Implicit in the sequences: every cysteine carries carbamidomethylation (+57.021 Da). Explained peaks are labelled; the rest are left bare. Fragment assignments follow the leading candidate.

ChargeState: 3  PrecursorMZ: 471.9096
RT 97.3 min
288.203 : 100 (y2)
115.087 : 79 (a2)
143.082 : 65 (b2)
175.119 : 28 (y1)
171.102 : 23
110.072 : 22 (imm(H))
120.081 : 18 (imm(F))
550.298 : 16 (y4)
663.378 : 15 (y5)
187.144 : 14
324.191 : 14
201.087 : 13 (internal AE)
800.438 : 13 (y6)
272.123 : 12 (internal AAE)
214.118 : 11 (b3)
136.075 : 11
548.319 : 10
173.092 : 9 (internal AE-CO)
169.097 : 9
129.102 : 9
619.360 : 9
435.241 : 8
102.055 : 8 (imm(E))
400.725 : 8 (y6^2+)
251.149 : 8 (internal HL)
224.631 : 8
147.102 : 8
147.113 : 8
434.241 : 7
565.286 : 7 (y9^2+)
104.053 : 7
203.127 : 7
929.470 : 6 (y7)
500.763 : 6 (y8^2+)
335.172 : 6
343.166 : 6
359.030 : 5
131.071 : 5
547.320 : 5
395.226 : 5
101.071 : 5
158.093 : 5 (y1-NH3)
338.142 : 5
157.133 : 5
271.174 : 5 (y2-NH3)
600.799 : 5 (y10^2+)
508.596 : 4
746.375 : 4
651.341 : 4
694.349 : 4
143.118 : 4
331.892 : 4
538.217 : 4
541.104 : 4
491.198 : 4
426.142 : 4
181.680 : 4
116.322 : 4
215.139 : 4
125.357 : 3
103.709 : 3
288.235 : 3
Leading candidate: AAAAEAEHLFDLR
Estimated probability: 99%
Close rivals: nothing close
PTMs: none | Calculated mass: 1412.7048 Da | Cleavages seen: 10 of 12 | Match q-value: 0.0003 | From protein: Nuclear gene (Q39605) | Taxon: Chlamydomonas reinhardtii | Order not shown by the fragments: F10-D11

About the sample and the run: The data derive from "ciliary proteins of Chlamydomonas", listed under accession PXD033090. The sample was prepared from Chlamydomonas reinhardtii. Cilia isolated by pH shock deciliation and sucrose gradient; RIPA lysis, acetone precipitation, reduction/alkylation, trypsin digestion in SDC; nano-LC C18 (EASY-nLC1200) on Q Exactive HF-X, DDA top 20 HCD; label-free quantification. Experimental condition: strain: 21gr (CC-1690, mt+); genotype: wild type; material: cilia. Protease used: trypsin. MS2 fragmentation method: HCD.